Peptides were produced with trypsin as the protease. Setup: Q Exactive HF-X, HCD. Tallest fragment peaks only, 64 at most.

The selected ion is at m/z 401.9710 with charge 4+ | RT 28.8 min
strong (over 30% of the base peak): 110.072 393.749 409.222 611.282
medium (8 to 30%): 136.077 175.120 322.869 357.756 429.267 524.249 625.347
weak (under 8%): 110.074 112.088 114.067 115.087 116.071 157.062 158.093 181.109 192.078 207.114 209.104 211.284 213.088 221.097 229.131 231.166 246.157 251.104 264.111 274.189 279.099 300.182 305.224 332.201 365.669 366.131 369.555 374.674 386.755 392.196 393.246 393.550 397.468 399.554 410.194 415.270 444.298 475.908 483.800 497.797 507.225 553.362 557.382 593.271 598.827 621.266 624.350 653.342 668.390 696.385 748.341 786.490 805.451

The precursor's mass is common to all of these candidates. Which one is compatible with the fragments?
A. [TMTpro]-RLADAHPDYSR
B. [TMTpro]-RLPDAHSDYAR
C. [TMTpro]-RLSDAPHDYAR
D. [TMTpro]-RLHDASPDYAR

B
Series b and y, matched ions: 2 for A, 16 for B, 7 for C and 7 for D.

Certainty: 99%
Peak identities: Imm-H = 110.072, Imm-R-NH3 = 112.088, Imm-Y = 136.077, y1-NH3 = 158.093, y1 = 175.120, internal AH-CO = 181.109, internal AH = 209.104, internal PD = 213.088, y2-NH3 = 229.131, b1^2+ = 231.166, y2 = 246.157, internal DY-CO = 251.104, internal DY = 279.099, b6^3+ = 332.201, y6-H2O^2+ = 365.669, internal SDY = 366.131, y6^2+ = 374.674, y3-NH3 = 392.196, b4^2+ = 393.749, precursor-H2O^4+ = 397.468, b8^3+ = 399.554, y3 = 409.222, y7^2+ = 410.194, b5^2+ = 429.267, b6^2+ = 497.797, y4-NH3 = 507.225, y4 = 524.249, b2-NH3 = 557.382, y5-H2O = 593.271, b8^2+ = 598.827, y5 = 611.282, y6 = 748.341, b4 = 786.490